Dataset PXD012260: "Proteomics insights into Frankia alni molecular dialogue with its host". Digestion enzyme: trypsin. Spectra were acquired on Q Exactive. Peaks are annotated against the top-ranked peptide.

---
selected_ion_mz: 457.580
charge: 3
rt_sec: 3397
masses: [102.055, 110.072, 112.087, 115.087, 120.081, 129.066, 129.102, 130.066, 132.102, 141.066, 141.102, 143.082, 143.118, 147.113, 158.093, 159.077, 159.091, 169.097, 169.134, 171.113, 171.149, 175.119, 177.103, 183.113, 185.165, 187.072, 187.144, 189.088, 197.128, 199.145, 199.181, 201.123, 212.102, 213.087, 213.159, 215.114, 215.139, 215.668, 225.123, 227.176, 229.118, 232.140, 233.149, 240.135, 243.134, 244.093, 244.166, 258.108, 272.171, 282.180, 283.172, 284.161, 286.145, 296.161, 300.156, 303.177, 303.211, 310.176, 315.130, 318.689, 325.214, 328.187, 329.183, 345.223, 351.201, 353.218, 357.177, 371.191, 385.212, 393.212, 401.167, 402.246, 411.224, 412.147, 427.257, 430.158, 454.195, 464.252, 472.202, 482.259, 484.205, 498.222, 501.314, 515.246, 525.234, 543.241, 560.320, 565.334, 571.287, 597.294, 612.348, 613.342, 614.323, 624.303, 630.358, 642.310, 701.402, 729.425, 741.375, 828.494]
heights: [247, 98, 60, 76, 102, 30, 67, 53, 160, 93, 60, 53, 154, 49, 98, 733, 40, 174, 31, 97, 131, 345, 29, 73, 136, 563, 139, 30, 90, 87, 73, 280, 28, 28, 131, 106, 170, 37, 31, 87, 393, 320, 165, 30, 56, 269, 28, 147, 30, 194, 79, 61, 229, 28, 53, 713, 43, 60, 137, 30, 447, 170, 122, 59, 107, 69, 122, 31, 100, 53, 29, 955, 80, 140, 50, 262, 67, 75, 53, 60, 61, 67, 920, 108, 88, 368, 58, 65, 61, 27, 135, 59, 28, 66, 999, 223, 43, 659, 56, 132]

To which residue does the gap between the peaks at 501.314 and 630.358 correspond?
The gap comes to 129.044. The residue that fits is glutamate (E), residue mass 129.043.

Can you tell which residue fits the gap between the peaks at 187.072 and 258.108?
The separation is 71.036, consistent with alanine (A) at residue mass 71.037.

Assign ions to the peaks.
175.119 is y1 +R | 232.140 is y2 +G | 303.177 is y3 +A | 402.246 is y4 +V | 501.314 is y5 +V | 630.358 is y6 +E | 729.425 is y7 +V | 828.494 is y8 +V | 187.072 is b2 +DA | 258.108 is b3 +A | 315.130 is b4 +G | 430.158 is b5 +D | 543.241 is b6 +L | 642.310 is b7 +V | 741.375 is b8 +V | 158.093 is y1-17 | 215.114 is y2-17 | 612.348 is y6-18 | 412.147 is b5-18 | 525.234 is b6-18 | 624.303 is b7-18 | 159.077 is a2 | 515.246 is a6 | 115.087 is int(AA-28) | 129.066 is int(AG) | 143.082 is int(AA) | 143.118 is int(VA-28) | 171.113 is int(VA) | 171.149 is int(VV-28) | 185.165 is int(LV-28) | 199.145 is int(VV) | 201.123 is int(DL-28) | 213.159 is int(LV) | 229.118 is int(DL) | 244.093 is int(AGD) | 328.187 is int(DLV) | 357.177 is int(AGDL) | 427.257 is int(DLVV) | 102.055 is imm. E | 112.087 is imm. R-17

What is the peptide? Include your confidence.
- DAAGDLVVEVVAGR - near certain, 99%